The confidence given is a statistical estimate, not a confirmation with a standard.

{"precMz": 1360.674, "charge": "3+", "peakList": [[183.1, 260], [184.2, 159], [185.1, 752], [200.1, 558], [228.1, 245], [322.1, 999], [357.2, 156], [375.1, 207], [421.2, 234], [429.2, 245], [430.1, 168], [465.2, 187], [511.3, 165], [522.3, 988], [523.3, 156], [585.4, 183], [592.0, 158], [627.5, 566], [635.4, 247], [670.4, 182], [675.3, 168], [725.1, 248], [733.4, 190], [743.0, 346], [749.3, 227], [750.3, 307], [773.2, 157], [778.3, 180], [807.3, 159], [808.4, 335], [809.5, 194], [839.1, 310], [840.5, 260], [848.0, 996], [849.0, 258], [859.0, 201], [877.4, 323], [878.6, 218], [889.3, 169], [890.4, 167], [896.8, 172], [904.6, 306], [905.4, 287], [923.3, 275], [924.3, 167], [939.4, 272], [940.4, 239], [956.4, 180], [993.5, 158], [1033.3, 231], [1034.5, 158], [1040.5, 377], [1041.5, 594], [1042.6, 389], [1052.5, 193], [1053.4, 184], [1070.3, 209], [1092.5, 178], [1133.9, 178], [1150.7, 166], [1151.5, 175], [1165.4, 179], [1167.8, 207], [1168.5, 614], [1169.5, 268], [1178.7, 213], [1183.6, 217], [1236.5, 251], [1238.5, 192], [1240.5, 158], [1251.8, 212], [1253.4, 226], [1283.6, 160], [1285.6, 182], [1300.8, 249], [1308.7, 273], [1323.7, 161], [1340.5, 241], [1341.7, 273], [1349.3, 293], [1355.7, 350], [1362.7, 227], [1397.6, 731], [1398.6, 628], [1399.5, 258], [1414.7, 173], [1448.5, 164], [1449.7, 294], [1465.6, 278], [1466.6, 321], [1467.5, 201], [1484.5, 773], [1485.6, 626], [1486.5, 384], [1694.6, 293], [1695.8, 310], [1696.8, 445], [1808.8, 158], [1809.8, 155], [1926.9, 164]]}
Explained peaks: y1 at 185.1; a2 at 200.1; b2 at 228.1; y2 at 322.1; b3-H2O at 357.2; b3 at 375.1; y3 at 421.2; b4-NH3 at 429.2; y4 at 522.3; y4 13C at 523.3; b10++ at 592.0; b11++ at 627.5; y5 at 635.4; b13++ at 733.4; y13++ at 743.0; y6 at 749.3; b7-H2O at 807.3; b7-NH3 at 808.4; b7-NH3 13C at 809.5; y15++ at 848.0; y7 at 877.4; y7 13C at 878.6; y8 at 1040.5; y19++ at 1041.5; b9-NH3 at 1052.5; y9-NH3 at 1151.5; y9 at 1168.5; y9 13C at 1169.5; b11-NH3 at 1236.5; y23++ at 1251.8; b11 at 1253.4; y10 at 1283.6; y11 at 1340.5; y12 at 1397.6; y12 13C at 1398.6; y27++ at 1449.7; b13 at 1465.6; y13 at 1484.5; y13 13C at 1485.6; y31++ at 1696.8; y16 at 1808.8; y16 13C at 1809.8; y35++ at 1926.9
Shortlist:
- QVFAENK(+8)DEIALVLFGTDGTDNPLSGGDQYQNITVHR(+10) (almost certain)
Molecular formula: C165[13C]12H273N43[15N]6O61
Explained intensity: 56%
Cleavages seen: 23 of 36
From protein: X-ray repair cross-complementing protein 5 (XRCC5, P13010)
Residues: 45-81
Organism: Homo sapiens
Residues whose order the peaks leave open: Q1-V2, A4-N6, K7-I10, L12-V13, F15-D18, G19-D21, P23-L24

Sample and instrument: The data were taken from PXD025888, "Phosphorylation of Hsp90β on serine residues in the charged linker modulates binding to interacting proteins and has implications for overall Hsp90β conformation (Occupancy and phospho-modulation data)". Species: Homo sapiens. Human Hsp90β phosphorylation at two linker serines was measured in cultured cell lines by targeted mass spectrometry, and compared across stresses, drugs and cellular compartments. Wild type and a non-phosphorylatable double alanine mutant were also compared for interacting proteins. The experiment used Orbitrap Fusion as its mass spectrometer. Fragments were measured at unit resolution, so match them within 0.5 m/z.